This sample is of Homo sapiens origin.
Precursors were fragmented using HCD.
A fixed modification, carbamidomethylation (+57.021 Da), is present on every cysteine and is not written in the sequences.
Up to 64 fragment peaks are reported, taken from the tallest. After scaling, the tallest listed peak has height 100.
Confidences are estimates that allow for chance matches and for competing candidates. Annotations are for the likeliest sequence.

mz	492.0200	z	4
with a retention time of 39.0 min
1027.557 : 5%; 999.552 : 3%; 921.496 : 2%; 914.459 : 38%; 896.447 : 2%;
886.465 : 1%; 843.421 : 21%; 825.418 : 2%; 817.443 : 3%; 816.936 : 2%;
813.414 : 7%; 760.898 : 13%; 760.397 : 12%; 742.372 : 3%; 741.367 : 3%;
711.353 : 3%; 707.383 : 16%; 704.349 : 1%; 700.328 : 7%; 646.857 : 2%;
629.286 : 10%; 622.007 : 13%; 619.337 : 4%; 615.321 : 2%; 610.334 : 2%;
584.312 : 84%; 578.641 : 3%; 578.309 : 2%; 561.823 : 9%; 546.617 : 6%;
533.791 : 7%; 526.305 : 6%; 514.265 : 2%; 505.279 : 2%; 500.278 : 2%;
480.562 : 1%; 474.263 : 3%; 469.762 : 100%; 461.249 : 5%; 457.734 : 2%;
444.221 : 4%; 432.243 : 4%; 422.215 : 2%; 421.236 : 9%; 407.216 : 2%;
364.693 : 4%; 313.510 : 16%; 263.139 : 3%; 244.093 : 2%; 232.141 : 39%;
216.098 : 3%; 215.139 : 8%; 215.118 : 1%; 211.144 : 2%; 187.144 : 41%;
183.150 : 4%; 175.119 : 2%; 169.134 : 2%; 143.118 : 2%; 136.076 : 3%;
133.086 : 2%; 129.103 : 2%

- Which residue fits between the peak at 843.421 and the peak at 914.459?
  Delta = 71.038; match: alanine (A) (residue mass 71.037).

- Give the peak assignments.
  175.12 y1
183.15 internal LP-CO
187.14 a2
211.14 internal LP
215.14 b2
232.14 y2
313.51 y8+++
364.69 y6++
421.24 y7++
422.22 b7++
444.22 y4
457.73 b8++
461.25 y8-NH3++
469.76 y8++
514.27 internal IRDE
526.31 y9++
546.62 y14+++
561.82 y10++
578.64 b15+++
584.31 y15+++
610.33 b11-H2O++
622.01 y16+++
707.38 internal PLQRPD
711.35 y6-NH3
741.37 y13++
825.42 b7-H2O
843.42 b7
886.47 a8
896.45 b8-H2O
914.46 b8
921.50 y8-NH3

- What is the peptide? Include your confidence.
    TLIRDEDALPLQRPDGR (secure)

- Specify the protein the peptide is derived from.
  Receptor expression-enhancing protein 2 (REEP2, Q9BRK0), residues 155 to 171.

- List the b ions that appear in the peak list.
  b2, b7, b8 and b15.

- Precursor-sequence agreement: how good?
  m/z (calc) = 492.0183; error = +3.5 ppm.

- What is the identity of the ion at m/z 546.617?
  You are looking at y14+++ at m/z 546.617, which corresponds to the last 14 residues (RDEDALPLQRPDGR), charge 3+.